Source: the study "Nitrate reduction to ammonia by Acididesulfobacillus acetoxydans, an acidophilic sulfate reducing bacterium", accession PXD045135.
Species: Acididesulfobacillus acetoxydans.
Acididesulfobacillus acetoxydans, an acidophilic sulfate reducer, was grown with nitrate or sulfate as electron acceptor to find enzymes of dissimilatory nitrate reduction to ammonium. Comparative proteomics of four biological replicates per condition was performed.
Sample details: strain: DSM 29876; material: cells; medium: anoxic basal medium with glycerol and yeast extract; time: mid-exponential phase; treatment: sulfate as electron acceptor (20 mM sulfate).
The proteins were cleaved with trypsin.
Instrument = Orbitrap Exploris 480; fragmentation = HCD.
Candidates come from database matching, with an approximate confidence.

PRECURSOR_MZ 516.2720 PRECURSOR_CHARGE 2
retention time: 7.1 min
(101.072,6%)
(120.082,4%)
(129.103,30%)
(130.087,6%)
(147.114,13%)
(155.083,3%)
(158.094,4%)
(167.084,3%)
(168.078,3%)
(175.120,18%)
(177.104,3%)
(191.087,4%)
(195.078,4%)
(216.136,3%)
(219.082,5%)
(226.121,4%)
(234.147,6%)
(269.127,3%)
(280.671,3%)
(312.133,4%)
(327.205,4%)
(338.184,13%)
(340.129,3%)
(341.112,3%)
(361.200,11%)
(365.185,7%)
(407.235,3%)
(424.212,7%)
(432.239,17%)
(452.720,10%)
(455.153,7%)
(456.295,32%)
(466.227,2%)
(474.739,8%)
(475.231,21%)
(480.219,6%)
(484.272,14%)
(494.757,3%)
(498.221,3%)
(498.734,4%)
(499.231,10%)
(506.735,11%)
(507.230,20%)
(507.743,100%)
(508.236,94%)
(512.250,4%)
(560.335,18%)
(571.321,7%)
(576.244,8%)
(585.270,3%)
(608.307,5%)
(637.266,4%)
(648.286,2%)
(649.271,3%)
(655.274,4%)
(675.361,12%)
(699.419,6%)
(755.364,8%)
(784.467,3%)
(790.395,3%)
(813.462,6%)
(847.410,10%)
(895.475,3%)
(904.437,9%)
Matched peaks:
175.120 y1
456.295 y4
571.321 y5
699.419 y6
813.462 y7
407.235 y7 2+
219.082 b2
576.244 b5
158.094 y1-NH3
155.083 b2-CH4SO
269.127 b3-CH4SO
512.250 b5-CH4SO
191.087 a2
484.272 precursor-CH4SO 2+
Matches:
  M[Oxidation]ANKDPLAR | 90%
Elemental formula: C42H74N14O14S
Calculated monoisotopic mass: 1030.5230 Da
Matched intensity: 18%
From protein: Precorrin-6A reductase (DEACI_1646, A0A8S0VWL2)
Organism: Acididesulfobacillus acetoxydans
Neutral mass: 1030.529 Da
Likely co-fragmented peptide: QGGDDKAWR [z=2] - y2 361.200, y3 432.239, y4 560.335, y5 675.361, y7 847.410, y8 904.437